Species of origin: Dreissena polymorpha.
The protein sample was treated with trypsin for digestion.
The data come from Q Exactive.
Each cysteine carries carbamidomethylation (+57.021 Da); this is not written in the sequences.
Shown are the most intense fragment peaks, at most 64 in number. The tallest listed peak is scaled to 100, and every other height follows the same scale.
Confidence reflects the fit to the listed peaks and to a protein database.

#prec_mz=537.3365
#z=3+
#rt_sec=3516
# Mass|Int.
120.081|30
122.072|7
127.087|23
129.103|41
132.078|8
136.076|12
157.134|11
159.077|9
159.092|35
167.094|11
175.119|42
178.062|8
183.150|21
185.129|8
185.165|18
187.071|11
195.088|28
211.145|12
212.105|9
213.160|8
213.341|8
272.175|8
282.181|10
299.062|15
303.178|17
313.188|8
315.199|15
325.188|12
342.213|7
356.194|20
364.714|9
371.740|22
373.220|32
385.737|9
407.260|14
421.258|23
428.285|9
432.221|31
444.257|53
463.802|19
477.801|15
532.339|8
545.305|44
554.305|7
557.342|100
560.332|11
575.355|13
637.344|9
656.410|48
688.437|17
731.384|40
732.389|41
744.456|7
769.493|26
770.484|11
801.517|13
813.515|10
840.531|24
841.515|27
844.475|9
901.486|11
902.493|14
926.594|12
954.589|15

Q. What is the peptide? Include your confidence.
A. RKQFPLALVLAPTR
Probability correct: 99%

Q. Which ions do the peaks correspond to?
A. {"557.342": "y5", "444.257": "y4", "656.410": "y6", "175.119": "y1", "373.220": "y3", "120.081": "immonium F", "841.515": "b7", "769.493": "y7", "840.531": "y8", "421.258": "b7 2+", "356.194": "y3-NH3", "477.801": "b8 2+", "954.589": "b8", "926.594": "a8", "560.332": "b4", "813.515": "a7", "282.181": "internal PLA", "385.737": "b6 2+", "532.339": "a4"}
Further peaks fit a co-eluting peptide: NCLLTVSIR (2+, m/z 538.30): y5 575.355, y6 688.437, y7 801.517, b8 901.486